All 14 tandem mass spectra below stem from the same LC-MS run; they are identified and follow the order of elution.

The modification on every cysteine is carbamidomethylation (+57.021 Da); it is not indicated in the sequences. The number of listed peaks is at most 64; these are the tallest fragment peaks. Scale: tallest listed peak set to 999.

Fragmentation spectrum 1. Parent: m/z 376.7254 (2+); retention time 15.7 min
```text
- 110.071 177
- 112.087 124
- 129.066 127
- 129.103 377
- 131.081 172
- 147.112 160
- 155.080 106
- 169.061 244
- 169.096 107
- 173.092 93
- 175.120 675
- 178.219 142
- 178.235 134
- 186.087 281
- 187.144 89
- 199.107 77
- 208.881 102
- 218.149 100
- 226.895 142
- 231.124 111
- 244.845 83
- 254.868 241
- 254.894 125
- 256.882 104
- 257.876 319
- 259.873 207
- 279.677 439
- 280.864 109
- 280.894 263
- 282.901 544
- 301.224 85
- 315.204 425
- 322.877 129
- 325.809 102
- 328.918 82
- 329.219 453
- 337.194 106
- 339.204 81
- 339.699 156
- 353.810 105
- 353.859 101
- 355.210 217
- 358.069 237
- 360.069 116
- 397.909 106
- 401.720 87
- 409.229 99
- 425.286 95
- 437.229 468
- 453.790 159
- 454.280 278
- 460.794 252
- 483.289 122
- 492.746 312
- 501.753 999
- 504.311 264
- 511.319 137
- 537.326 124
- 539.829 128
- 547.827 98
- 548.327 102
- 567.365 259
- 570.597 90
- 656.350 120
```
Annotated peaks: 147.112 -> y1 | 218.149 -> y2 | 355.210 -> y3 | 454.280 -> y4 | 567.365 -> y5 | 186.087 -> b2 | 129.103 -> y1-H2O | 339.699 -> y6-NH3^2 | 169.061 -> b2-NH3 | 110.071 -> H immonium
Peptide call: GQIVHAK (prob. 90%)
Theoretical neutral mass: 751.4341 Da
Mass error: +2.9 ppm

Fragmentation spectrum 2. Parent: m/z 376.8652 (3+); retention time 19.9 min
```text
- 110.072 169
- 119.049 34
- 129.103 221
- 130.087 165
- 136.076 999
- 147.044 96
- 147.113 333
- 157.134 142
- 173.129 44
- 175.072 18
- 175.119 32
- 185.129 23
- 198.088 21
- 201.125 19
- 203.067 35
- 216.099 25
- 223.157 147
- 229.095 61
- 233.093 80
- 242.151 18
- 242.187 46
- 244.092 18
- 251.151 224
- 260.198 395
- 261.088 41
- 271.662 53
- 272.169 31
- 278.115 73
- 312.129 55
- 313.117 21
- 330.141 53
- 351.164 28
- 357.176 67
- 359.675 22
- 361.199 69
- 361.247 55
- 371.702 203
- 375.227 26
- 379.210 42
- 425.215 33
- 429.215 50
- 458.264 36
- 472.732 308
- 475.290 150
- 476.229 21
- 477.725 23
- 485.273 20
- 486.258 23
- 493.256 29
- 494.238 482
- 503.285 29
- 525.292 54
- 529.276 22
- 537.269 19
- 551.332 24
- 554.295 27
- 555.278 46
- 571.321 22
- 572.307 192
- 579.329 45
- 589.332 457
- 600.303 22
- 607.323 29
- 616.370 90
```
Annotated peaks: 175.119 -> y1 | 272.169 -> y2 | 271.662 -> y5^2 | 371.702 -> y7^2 | 472.732 -> y9^2 | 529.276 -> y10^2 | 185.129 -> b2 | 429.215 -> b9^2 | 525.292 -> y5-NH3 | 157.134 -> a2
Peptide call: ALSDAEGGRPR (prob. 90%)
Theoretical neutral mass: 1127.5683 Da
Mass error: +4.8 ppm

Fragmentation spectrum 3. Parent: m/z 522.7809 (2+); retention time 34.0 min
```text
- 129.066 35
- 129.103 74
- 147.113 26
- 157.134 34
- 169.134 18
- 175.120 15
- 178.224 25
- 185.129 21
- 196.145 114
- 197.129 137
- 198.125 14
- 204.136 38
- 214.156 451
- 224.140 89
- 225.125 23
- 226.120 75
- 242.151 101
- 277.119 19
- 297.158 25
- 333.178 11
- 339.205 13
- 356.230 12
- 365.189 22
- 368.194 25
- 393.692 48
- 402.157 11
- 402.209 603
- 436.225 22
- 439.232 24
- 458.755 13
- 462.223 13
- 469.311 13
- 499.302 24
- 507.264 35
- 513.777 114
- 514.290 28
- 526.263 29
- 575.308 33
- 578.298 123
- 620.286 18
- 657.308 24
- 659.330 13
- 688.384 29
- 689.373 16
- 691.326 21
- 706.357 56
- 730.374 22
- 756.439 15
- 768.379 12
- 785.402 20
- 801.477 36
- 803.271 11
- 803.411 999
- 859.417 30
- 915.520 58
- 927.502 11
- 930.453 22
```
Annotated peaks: 147.113 -> y1 | 365.189 -> y3 | 436.225 -> y4 | 507.264 -> y5 | 578.298 -> y6 | 706.357 -> y7 | 803.411 -> y8 | 402.209 -> y8^2 | 458.755 -> y9^2 | 242.151 -> b2 | 339.205 -> b3 | 129.103 -> y1-H2O | 785.402 -> y8-H2O | 393.692 -> y8-NH3^2 | 224.140 -> b2-H2O | 225.125 -> b2-NH3 | 214.156 -> a2 | 513.777 -> p-H2O^2 | 198.125 -> internal PQ-CO | 226.120 -> internal PQ | 297.158 -> internal PQA | 368.194 -> internal PQAA | 439.232 -> internal PQAAA | 526.263 -> internal PQAAAS
Peptide call: QIPQAAASMK (prob. 99%)
Theoretical neutral mass: 1043.5434 Da
Mass error: +3.7 ppm

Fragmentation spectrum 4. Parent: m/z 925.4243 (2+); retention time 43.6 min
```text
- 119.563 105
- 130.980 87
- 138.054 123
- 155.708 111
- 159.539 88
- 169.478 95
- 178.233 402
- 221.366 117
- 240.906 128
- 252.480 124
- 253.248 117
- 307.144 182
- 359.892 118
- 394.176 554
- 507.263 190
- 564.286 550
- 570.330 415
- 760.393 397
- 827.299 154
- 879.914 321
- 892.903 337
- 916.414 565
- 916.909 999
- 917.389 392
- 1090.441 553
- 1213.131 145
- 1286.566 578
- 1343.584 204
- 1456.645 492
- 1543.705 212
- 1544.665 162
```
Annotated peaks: 307.144 -> y2 | 394.176 -> y3 | 507.263 -> y4 | 564.286 -> y5 | 1090.441 -> b9 | 1286.566 -> b11 | 1343.584 -> b12 | 1543.705 -> b14 | 916.414 -> p-H2O^2 | 916.909 -> p-NH3^2
Peptide call: CCEAGLRENPVGLSCK (prob. 90%)
Theoretical neutral mass: 1848.8281 Da
Mass error: +3.2 ppm

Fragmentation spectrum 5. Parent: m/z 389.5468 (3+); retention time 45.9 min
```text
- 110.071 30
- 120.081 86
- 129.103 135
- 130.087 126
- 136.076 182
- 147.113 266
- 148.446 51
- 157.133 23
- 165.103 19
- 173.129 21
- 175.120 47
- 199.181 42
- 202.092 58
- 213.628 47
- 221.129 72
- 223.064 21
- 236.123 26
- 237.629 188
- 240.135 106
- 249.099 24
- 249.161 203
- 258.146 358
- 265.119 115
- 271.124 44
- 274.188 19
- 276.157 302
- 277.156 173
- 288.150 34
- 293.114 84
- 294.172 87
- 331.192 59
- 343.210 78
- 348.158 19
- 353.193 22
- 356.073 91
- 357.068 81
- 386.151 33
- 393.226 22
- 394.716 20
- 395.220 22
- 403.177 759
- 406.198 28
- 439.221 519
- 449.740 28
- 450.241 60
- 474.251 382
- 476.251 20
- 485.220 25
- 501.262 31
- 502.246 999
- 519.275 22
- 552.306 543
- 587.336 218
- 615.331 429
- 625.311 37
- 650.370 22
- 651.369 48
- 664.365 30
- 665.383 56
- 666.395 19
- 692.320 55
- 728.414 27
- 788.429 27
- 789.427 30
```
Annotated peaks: 147.113 -> y1 | 276.157 -> y2 | 439.221 -> y3 | 552.306 -> y4 | 665.383 -> y5 | 288.150 -> b2 | 403.177 -> b3 | 202.092 -> b3^2 | 502.246 -> b4 | 615.331 -> b5 | 728.414 -> b6 | 129.103 -> y1-H2O | 130.087 -> y1-NH3 | 258.146 -> y2-H2O | 271.124 -> b2-NH3 | 386.151 -> b3-NH3 | 485.220 -> b4-NH3 | 474.251 -> a4 | 587.336 -> a5 | 249.161 -> internal LY-CO | 265.119 -> internal YE-CO | 277.156 -> internal LY | 293.114 -> internal YE | 406.198 -> internal LYE | 136.076 -> Y immonium
Peptide call: MRDVILYEK (prob. 99%)
Theoretical neutral mass: 1165.6165 Da
Mass error: +1.7 ppm

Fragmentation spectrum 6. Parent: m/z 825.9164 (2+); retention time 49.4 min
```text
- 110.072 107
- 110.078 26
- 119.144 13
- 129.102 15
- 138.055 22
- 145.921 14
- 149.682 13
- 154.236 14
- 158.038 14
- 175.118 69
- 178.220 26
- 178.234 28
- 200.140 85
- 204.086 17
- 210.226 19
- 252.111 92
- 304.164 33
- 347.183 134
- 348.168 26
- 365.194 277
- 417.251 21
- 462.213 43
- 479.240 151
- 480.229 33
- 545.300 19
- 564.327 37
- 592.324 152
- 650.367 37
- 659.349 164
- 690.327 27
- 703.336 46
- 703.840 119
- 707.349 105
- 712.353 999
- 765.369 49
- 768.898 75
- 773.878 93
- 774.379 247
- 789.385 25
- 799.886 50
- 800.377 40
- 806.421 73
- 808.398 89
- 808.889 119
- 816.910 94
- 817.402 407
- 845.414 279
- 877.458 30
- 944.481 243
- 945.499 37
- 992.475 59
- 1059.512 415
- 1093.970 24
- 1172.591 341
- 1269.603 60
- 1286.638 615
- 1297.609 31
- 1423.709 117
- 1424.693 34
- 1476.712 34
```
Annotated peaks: 175.118 -> y1 | 304.164 -> y2 | 417.251 -> y3 | 545.300 -> y4 | 659.349 -> y5 | 774.379 -> y6 | 845.414 -> y7 | 944.481 -> y8 | 1059.512 -> y9 | 1172.591 -> y10 | 1286.638 -> y11 | 1423.709 -> y12 | 712.353 -> y12^2 | 768.898 -> y13^2 | 365.194 -> b3 | 479.240 -> b4 | 592.324 -> b5 | 707.349 -> b6 | 806.421 -> b7 | 877.458 -> b8 | 992.475 -> b9 | 1476.712 -> b13 | 1269.603 -> y11-NH3 | 703.336 -> y12-H2O^2 | 703.840 -> y12-NH3^2 | 347.183 -> b3-H2O | 348.168 -> b3-NH3 | 462.213 -> b4-NH3 | 690.327 -> b6-NH3 | 789.385 -> b7-NH3 | 200.140 -> a2 | 564.327 -> a5 | 816.910 -> p-H2O^2 | 817.402 -> p-NH3^2 | 252.111 -> internal HN | 110.072 -> H immonium
Peptide call: NLHNLDVADNQLER (prob. 99%)
Theoretical neutral mass: 1649.8121 Da
Mass error: +3.7 ppm

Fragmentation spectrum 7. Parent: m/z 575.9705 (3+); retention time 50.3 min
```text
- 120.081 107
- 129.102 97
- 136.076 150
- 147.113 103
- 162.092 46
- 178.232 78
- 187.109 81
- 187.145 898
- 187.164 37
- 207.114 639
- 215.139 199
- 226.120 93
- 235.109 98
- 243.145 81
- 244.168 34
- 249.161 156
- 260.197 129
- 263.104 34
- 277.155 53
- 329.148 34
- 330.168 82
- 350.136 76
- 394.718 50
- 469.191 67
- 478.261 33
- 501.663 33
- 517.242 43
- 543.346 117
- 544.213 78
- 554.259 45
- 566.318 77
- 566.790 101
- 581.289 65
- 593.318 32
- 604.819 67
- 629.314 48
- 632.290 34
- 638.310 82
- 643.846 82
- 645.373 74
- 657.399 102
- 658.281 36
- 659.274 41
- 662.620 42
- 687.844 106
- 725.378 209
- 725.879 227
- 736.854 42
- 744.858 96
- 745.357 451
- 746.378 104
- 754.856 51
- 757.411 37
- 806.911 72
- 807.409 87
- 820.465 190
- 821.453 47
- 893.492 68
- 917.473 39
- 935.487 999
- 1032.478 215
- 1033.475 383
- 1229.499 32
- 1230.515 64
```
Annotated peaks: 147.113 -> y1 | 244.168 -> y2 | 629.314 -> y5 | 757.411 -> y6 | 593.318 -> y10^2 | 643.846 -> y11^2 | 725.378 -> y12^2 | 806.911 -> y13^2 | 277.155 -> b2 | 129.102 -> y1-H2O | 249.161 -> a2 | 136.076 -> Y immonium | 725.879 -> y12^2 M+1 | 807.409 -> y13^2 M+1
Peptide call: LYYTSEVIKCPQPK (prob. 90%)
Theoretical neutral mass: 1724.8807 Da
Mass error: +5.2 ppm

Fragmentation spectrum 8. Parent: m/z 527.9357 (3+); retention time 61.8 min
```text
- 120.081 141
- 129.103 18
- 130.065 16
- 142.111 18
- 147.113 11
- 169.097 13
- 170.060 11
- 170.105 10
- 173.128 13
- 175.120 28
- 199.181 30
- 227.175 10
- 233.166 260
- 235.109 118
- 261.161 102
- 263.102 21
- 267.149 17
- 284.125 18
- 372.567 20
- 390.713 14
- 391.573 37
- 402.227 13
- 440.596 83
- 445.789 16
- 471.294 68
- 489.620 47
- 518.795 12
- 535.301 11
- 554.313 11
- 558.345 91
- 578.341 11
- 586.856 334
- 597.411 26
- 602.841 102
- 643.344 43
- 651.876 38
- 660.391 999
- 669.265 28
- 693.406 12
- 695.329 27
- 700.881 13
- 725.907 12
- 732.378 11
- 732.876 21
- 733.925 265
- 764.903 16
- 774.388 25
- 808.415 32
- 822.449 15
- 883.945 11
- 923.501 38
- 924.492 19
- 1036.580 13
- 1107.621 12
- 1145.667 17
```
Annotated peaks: 147.113 -> y1 | 693.406 -> y5 | 822.449 -> y6 | 923.501 -> y7 | 1036.580 -> y8 | 518.795 -> y8^2 | 1107.621 -> y9 | 554.313 -> y9^2 | 602.841 -> y10^2 | 402.227 -> y10^3 | 263.102 -> b2 | 129.103 -> y1-H2O | 235.109 -> a2 | 120.081 -> F immonium
Peptide call: DFDPALTEYVQRK (prob. 90%)
Theoretical neutral mass: 1580.7835 Da
Mass error: +1.1 ppm

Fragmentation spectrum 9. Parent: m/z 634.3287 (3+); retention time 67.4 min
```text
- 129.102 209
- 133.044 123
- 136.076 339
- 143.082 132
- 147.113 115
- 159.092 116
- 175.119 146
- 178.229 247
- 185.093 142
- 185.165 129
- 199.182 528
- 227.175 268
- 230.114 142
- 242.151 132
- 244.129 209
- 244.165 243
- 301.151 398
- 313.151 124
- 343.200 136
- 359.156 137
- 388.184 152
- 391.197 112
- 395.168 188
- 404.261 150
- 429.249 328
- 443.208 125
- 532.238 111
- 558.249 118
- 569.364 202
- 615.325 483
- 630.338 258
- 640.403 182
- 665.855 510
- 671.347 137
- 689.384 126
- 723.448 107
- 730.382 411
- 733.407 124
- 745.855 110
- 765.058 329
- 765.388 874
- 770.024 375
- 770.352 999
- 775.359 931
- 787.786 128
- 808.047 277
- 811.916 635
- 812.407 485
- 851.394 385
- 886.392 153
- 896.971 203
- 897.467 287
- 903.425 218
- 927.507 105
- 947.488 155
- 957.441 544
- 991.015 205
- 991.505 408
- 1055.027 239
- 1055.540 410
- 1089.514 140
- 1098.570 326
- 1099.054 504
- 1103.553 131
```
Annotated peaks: 244.129 -> y2 | 301.151 -> y3 | 429.249 -> y4 | 615.325 -> y5 | 775.359 -> y6 | 388.184 -> y6^2 | 903.425 -> y7 | 227.175 -> b2 | 569.364 -> b5 | 640.403 -> b6 | 927.507 -> b9 | 886.392 -> y7-NH3 | 957.441 -> y8-NH3 | 723.448 -> b7-H2O | 199.182 -> a2 | 343.200 -> internal LTQ | 359.156 -> internal ATAD | 133.044 -> C(cam) immonium | 159.092 -> W immonium
Peptide call: ILTQLATADAQCWKGPQ (prob. 99%)
Theoretical neutral mass: 1899.9513 Da
Mass error: +6.8 ppm

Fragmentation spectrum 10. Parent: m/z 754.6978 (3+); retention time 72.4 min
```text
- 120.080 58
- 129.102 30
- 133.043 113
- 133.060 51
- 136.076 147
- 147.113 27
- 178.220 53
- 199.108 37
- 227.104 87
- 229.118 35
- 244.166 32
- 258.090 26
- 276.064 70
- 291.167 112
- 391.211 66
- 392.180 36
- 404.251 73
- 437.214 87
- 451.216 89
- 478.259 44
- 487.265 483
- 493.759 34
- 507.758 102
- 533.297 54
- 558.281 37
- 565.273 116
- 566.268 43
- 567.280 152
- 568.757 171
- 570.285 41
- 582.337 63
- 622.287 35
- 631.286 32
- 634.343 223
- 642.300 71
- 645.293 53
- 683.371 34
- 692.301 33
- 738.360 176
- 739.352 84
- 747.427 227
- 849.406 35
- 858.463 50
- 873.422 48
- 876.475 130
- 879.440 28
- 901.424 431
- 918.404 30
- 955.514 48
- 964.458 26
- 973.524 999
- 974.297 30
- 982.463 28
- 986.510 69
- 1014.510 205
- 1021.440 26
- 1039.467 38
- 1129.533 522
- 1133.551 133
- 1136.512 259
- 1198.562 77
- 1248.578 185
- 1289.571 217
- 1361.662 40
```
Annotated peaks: 147.113 -> y1 | 291.167 -> y3 | 404.251 -> y4 | 533.297 -> y5 | 634.343 -> y6 | 747.427 -> y7 | 876.475 -> y8 | 973.524 -> y9 | 487.265 -> y9^2 | 1133.551 -> y10 | 567.280 -> y10^2 | 1248.578 -> y11 | 1361.662 -> y12 | 391.211 -> b3 | 738.360 -> b6 | 901.424 -> b7 | 451.216 -> b7^2 | 1014.510 -> b8 | 507.758 -> b8^2 | 1129.533 -> b9 | 565.273 -> b9^2 | 1289.571 -> b10 | 645.293 -> b10^2 | 129.102 -> y1-H2O | 858.463 -> y8-H2O | 955.514 -> y9-H2O | 478.259 -> y9-H2O^2 | 558.281 -> y10-H2O^2 | 986.510 -> a8 | 199.108 -> internal PE-CO | 227.104 -> internal PE | 229.118 -> internal LD | 258.090 -> internal CP | 276.064 -> internal DC | 392.180 -> internal YLD | 120.080 -> F immonium | 133.043 -> C(cam) immonium | 136.076 -> Y immonium
Peptide call: FSRPSYYLDCPELTEIGSK (prob. 99%)
Theoretical neutral mass: 2261.0674 Da
Mass error: +1.8 ppm

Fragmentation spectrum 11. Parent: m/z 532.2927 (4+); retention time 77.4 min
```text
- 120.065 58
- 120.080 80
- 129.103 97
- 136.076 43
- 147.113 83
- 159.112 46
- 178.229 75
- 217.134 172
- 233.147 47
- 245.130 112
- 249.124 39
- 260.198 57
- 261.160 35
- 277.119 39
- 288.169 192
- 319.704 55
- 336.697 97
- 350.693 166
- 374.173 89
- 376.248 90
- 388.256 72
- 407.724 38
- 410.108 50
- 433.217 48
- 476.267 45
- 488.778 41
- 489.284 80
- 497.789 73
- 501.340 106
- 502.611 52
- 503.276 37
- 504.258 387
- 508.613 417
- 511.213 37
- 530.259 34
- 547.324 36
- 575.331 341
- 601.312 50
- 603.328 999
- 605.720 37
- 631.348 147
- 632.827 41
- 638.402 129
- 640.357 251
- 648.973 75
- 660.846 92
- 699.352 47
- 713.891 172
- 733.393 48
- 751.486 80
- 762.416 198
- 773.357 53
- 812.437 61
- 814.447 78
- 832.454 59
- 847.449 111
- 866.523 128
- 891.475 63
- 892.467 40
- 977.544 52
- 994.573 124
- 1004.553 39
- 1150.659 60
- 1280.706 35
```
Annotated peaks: 147.113 -> y1 | 260.198 -> y2 | 388.256 -> y3 | 501.340 -> y4 | 638.402 -> y5 | 319.704 -> y5^2 | 751.486 -> y6 | 376.248 -> y6^2 | 994.573 -> y8 | 497.789 -> y8^2 | 547.324 -> y9^2 | 1150.659 -> y10 | 640.357 -> y11^2 | 713.891 -> y12^2 | 476.267 -> y12^3 | 762.416 -> y13^2 | 508.613 -> y13^3 | 433.217 -> b3 | 504.258 -> b4 | 603.328 -> b5 | 350.693 -> b6^2 | 847.449 -> b7 | 129.103 -> y1-H2O | 977.544 -> y8-NH3 | 631.348 -> y11-H2O^2 | 575.331 -> a5 | 217.134 -> internal PF-CO | 245.130 -> internal PF | 249.124 -> internal FE-CO | 277.119 -> internal FE | 374.173 -> internal PFE | 120.080 -> F immonium
Peptide call: FREAVPFEGVQDLHIQIK (prob. 99%)
Theoretical neutral mass: 2125.1320 Da
Mass error: +4.5 ppm

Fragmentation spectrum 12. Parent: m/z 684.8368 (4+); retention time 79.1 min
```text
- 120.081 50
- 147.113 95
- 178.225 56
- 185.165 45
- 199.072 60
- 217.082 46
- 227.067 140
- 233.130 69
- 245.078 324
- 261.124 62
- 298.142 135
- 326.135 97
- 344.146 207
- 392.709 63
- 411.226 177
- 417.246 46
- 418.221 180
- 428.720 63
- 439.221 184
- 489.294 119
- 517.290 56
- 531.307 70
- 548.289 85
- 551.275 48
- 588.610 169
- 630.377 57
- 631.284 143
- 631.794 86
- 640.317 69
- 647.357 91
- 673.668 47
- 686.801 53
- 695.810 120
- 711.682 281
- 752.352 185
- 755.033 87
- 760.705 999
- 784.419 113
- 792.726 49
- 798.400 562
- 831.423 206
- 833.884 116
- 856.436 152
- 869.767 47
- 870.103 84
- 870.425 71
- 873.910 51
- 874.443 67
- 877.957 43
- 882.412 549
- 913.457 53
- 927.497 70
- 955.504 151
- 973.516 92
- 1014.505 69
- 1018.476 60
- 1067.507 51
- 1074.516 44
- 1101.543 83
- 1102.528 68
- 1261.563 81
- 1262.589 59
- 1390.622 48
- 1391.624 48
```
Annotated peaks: 147.113 -> y1 | 417.246 -> y4 | 548.289 -> y5 | 647.357 -> y6 | 784.419 -> y7 | 392.709 -> y7^2 | 913.457 -> y8 | 1014.505 -> y9 | 1101.543 -> y10 | 551.275 -> y10^2 | 1261.563 -> y11 | 631.284 -> y11^2 | 1390.622 -> y12 | 695.810 -> y12^2 | 752.352 -> y13^2 | 833.884 -> y14^2 | 882.412 -> y15^2 | 588.610 -> y15^3 | 673.668 -> y17^3 | 711.682 -> y18^3 | 760.705 -> y19^3 | 798.400 -> y20^3 | 831.423 -> y21^3 | 869.767 -> y22^3 | 245.078 -> b2 | 344.146 -> b3 | 874.443 -> b7 | 973.516 -> b8 | 686.801 -> y12-H2O^2 | 227.067 -> b2-H2O | 326.135 -> b3-H2O | 439.221 -> b4-H2O | 856.436 -> b7-H2O | 428.720 -> b7-H2O^2 | 955.504 -> b8-H2O | 217.082 -> a2 | 233.130 -> internal PY-CO | 261.124 -> internal PY | 418.221 -> internal FNR | 517.290 -> internal FNRV | 531.307 -> internal IFNR | 120.081 -> F immonium | 870.103 -> y22^3 M+1 | 1391.624 -> y12 M+1
Peptide call: EDVIFNRVPYLECSTEHVMNGVK (prob. 99%)
Theoretical neutral mass: 2735.3047 Da
Mass error: +4.9 ppm

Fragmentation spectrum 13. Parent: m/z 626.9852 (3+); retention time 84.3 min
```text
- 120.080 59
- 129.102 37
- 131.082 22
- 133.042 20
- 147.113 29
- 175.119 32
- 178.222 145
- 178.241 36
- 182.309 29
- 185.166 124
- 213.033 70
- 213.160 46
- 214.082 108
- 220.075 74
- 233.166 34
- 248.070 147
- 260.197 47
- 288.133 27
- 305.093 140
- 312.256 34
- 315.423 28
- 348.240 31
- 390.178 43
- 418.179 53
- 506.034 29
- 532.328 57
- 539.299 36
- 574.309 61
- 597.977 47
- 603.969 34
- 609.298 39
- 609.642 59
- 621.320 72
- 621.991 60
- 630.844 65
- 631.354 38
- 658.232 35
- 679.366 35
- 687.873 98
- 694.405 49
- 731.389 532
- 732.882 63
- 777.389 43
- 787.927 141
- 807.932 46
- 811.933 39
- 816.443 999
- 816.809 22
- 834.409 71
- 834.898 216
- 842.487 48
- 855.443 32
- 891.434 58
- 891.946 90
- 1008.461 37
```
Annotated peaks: 175.119 -> y1 | 532.328 -> y4 | 574.309 -> y9^2 | 630.844 -> y10^2 | 687.873 -> y11^2 | 731.389 -> y12^2 | 787.927 -> y13^2 | 816.443 -> y14^2 | 597.977 -> y15^3 | 248.070 -> b2 | 305.093 -> b3 | 418.179 -> b4 | 679.366 -> y11-NH3^2 | 807.932 -> y14-NH3^2 | 220.075 -> a2 | 120.080 -> F immonium | 133.042 -> C(cam) immonium
Peptide call: SCGLSNLACIRDIFPR (prob. 99%)
Theoretical neutral mass: 1877.9240 Da
Mass error: +5.2 ppm

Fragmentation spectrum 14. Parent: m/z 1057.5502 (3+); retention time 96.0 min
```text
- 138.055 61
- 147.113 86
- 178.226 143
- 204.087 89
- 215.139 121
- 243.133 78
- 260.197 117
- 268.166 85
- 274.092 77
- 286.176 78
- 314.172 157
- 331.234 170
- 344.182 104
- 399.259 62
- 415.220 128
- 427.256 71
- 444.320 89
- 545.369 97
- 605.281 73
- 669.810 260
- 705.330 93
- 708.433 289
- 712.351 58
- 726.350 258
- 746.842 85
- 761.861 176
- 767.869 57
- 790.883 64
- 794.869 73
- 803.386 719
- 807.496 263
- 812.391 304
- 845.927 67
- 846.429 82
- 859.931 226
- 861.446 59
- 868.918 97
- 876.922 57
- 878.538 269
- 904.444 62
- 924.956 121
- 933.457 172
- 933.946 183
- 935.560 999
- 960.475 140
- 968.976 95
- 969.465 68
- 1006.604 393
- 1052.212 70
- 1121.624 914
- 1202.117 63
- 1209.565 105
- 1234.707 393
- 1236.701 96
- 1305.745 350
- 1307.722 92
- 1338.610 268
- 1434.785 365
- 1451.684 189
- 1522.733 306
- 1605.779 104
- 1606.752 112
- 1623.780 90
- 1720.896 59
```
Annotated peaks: 147.113 -> y1 | 260.197 -> y2 | 331.234 -> y3 | 444.320 -> y4 | 545.369 -> y5 | 708.433 -> y6 | 807.496 -> y7 | 878.538 -> y8 | 935.560 -> y9 | 1006.604 -> y10 | 1121.624 -> y11 | 1234.707 -> y12 | 1305.745 -> y13 | 1434.785 -> y14 | 314.172 -> b3 | 427.256 -> b4 | 1209.565 -> b10 | 605.281 -> b10^2 | 1338.610 -> b11 | 669.810 -> b11^2 | 1451.684 -> b12 | 726.350 -> b12^2 | 1522.733 -> b13 | 761.861 -> b13^2 | 1623.780 -> b14 | 812.391 -> b14^2 | 868.918 -> b15^2 | 933.457 -> b16^2 | 968.976 -> b17^2 | 1605.779 -> b14-H2O | 1606.752 -> b14-NH3 | 803.386 -> b14-H2O^2 | 859.931 -> b15-H2O^2 | 924.956 -> b16-NH3^2 | 960.475 -> b17-NH3^2 | 286.176 -> a3 | 399.259 -> a4 | 215.139 -> internal TI | 243.133 -> internal EL | 344.182 -> internal TIE | 415.220 -> internal ELAT
Peptide call: LAELMEQHQEELATIEALDAGAVYTLALK (prob. 99%)
Theoretical neutral mass: 3169.6217 Da
Mass error: +2.2 ppm

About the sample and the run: Proteins were cut into peptides with trypsin. Fragmentation by HCD; spectra measured on Orbitrap Fusion Lumos.